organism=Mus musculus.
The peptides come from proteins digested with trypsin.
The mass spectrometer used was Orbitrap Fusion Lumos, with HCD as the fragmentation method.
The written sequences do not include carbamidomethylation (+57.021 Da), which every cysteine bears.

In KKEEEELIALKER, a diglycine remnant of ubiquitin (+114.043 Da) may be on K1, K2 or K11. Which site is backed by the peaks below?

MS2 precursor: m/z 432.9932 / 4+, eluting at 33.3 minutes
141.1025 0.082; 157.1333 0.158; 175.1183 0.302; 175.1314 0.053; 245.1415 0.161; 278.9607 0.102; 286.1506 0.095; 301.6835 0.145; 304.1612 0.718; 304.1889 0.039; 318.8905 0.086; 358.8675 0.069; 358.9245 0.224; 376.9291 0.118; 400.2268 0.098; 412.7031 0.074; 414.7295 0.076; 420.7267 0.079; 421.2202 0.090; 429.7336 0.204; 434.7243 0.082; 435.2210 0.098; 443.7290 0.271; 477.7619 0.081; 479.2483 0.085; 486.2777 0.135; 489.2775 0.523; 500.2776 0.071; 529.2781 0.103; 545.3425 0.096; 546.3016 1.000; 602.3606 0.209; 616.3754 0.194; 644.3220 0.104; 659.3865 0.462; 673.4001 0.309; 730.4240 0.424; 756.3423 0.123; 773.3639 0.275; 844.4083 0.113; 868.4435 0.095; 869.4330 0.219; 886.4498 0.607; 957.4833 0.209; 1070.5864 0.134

Putting the modification on K11 matches y3 at 546.3016, y4 at 659.3865 and b7 at 886.4498; putting it on K2 does not. Judged by y3 at 546.3016, y4 at 659.3865 and b7 at 886.4498, the fit is to K11 and not to K1. Modified at K11: KKEEEELIALK[GG]ER.

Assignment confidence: 99%
Fragment assignments: y1 at 175.1183, y2 at 304.1612, y3 at 546.3016, y4 at 659.3865, y5 at 730.4240, b5 at 644.3220, b6 at 773.3639, b7 at 886.4498, b7++ at 443.7290, b8++ at 500.2776, b9 at 1070.5864, y2-H2O at 286.1506, y3-NH3 at 529.2781, b6-NH3 at 756.3423, b7-H2O at 868.4435, b7-NH3 at 869.4330, b7-H2O++ at 434.7243, b7-NH3++ at 435.2210